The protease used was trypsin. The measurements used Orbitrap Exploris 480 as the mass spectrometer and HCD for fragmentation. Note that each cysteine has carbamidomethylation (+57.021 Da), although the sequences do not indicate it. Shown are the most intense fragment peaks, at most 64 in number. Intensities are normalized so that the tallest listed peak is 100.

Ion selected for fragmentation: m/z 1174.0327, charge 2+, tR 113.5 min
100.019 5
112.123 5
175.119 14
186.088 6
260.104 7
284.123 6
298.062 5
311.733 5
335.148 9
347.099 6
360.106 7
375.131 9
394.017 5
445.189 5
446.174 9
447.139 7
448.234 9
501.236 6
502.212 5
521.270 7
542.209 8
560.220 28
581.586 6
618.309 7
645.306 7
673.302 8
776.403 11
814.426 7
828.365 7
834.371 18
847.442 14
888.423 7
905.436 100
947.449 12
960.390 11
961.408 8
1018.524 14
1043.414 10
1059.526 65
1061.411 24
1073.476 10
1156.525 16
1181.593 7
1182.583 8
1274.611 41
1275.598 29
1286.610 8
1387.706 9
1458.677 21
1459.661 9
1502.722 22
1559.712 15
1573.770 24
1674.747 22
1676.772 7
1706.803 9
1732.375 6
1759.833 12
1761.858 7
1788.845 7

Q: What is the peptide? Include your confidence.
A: LSDEDIDTGDIPEITDEQWR (confidence 0.99)

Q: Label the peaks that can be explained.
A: y_1 (175.119), b_4 (445.189), b_5-H2O (542.209), b_5 (560.220), y_4 (618.309), a_6 (645.306), b_6 (673.302), y_6 (834.371), y_7 (947.449), b_10-H2O (1043.414), b_10 (1061.411), y_9-NH3 (1156.525), y_10 (1286.610), y_12 (1458.677), y_13 (1559.712), y_14 (1674.747)

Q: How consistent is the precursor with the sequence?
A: Error +0.4 ppm vs. calculated m/z 1174.0322.

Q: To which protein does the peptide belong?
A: BrnA antitoxin family protein (RL3251, Q1ME87, Rhizobium johnstonii), residues 20 to 39 (shared; other genes: 2).

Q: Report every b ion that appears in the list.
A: b4, b5, b6 and b10.